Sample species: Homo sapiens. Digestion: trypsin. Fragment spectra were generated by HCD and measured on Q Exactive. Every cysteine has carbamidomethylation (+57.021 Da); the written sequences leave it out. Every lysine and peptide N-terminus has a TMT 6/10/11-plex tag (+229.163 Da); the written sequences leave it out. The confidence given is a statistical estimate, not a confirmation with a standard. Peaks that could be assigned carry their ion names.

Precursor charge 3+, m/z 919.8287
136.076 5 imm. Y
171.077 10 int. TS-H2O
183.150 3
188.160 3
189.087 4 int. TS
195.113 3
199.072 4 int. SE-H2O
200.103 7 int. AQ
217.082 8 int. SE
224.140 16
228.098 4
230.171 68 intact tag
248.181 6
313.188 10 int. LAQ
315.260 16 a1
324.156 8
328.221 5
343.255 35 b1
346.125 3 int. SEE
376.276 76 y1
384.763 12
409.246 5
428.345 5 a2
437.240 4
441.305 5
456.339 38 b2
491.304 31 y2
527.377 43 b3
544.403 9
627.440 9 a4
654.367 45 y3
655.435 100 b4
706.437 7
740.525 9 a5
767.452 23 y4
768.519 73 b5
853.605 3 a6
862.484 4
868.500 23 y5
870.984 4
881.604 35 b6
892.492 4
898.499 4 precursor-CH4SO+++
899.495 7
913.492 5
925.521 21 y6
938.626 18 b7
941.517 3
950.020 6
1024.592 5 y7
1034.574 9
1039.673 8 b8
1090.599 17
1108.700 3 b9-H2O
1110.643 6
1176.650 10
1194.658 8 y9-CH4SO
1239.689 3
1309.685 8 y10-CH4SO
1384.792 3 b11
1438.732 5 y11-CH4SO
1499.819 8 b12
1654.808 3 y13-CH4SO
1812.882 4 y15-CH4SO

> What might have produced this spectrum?
LLAQLLGTSEEDSM[Oxidation]VGTLYDK
Confidence in the match: 99%
Other candidates: nothing close

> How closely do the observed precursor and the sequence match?
Error in ppm: +3.0 (calculated m/z 919.8259).

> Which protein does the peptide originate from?
MYG1 exonuclease (MYG1, Q9HB07), residues 143 to 163.

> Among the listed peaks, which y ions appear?
y1, y2, y3, y4, y5, y6 and y7.

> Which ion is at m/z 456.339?
The ion at m/z 456.339 is b2, corresponding to the first 2 residues (LL), charge 1+.